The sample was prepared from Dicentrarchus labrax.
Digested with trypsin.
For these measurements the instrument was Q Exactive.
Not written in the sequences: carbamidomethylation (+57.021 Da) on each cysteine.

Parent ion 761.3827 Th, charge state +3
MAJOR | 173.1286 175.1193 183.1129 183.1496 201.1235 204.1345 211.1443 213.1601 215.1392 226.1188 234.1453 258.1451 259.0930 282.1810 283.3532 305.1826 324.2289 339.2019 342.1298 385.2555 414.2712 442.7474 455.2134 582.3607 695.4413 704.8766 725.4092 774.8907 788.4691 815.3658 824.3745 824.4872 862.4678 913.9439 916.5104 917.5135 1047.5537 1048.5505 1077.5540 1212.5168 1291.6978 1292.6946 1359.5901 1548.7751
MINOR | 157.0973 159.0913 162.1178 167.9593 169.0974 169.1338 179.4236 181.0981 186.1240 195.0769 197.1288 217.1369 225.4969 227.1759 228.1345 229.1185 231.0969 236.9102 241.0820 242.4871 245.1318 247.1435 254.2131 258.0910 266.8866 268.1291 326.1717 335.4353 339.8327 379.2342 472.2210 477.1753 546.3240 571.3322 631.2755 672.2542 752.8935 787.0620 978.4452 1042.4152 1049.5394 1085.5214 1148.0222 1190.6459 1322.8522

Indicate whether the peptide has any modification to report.
No.

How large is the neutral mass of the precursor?
2281.126 Da, obtained as 3 × (m/z − 1.00728).

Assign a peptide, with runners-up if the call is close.
VTVGVYDPCTLSQHPGWPLR - 99%

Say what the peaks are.
159.0913 is immonium W | 173.1286 is a2 | 175.1193 is y1 | 183.1129 is b2-H2O | 201.1235 is b2 | 258.1451 is internal-TVG | 282.1810 is b3-H2O | 339.2019 is b4-H2O | 385.2555 is y3 | 472.2210 is internal-PCTL | 571.3322 is y4 | 725.4092 is y6 | 774.8907 is y13 2+ | 862.4678 is y7 | 913.9439 is y15 2+ | 1077.5540 is y9 | 1190.6459 is y10 | 1291.6978 is y11 | 1292.6946 is y11 13C | 1548.7751 is y13

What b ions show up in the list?
b2.

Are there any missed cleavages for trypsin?
No, none.